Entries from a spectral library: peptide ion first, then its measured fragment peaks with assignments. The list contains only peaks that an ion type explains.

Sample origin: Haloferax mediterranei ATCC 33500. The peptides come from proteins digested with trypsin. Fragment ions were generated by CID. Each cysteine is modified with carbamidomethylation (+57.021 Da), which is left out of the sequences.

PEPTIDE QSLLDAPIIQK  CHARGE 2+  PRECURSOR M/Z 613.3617
604.358, 100% <precursor-H2O^2+>
86.095, 72% <immonium L/I>
604.851, 55% <precursor-NH3^2+>
784.454, 42% <y7>
216.096, 32% <b2>
329.183, 31% <b3>
388.250, 22% <y3>
70.063, 22% <immonium P>
598.388, 22% <y5>
147.113, 19% <y1>
101.071, 19% <a1>
1010.625, 18% <y9>
312.161, 16% <b3-NH3>
198.082, 15% <b2-H2O>
611.307, 15% <b6-NH3>
425.243, 14% <b4-NH3>
275.166, 14% <y2>
84.079, 11% <immonium K-NH3>
Confidence: 0.99

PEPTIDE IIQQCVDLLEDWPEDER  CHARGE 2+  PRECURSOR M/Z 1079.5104
645.285, 100% <y5>
966.421, 27% <y15^2+>
1075.424, 25% <y8>
831.355, 24% <y6>
86.096, 24% <immonium L/I>
970.498, 21% <b8>
1188.510, 19% <y9>
304.159, 18% <y2>
1416.616, 16% <y11>
101.071, 15% <immonium Q>
355.237, 14% <b3>
175.118, 13% <y1>
257.123, 13% <QQ internal>
946.393, 12% <y7>
1083.571, 12% <b9>
370.208, 10% <IQQ internal>
1675.718, 10% <y13>
643.318, 10% <b5>
957.403, 10% <y15-H2O^2+>
742.383, 9% <b6>
242.150, 9% <IQ internal>
199.182, 9% <a2>
1070.493, 8% <precursor-H2O^2+>
227.175, 8% <b2>
1515.712, 8% <y12>
857.423, 8% <b7>
1212.609, 7% <b10>
1327.651, 7% <b11>
725.373, 7% <b6-NH3>
419.186, 7% <y3>
Confidence: 0.99